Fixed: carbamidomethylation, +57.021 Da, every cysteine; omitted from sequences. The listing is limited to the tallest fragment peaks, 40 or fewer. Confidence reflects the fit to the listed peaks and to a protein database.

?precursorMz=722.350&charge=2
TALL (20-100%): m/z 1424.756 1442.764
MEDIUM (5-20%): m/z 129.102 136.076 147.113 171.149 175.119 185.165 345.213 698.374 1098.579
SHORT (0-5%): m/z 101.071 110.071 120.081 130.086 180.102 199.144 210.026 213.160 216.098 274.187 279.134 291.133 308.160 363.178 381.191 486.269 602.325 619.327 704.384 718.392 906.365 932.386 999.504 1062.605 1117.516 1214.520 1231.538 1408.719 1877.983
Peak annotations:
  175.119 y1
  274.187 y2
  486.269 y4
  932.386 y8
  199.144 b2
  171.149 a2
Ranking: {"VVVDVSEDDPDVR": "70%", "something else": "30%"}

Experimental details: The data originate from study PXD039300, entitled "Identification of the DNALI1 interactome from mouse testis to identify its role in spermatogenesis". Species sampled: Mus musculus. Protease for the digest: trypsin. Charge deconvolution was applied to those fragments whose charge was readable.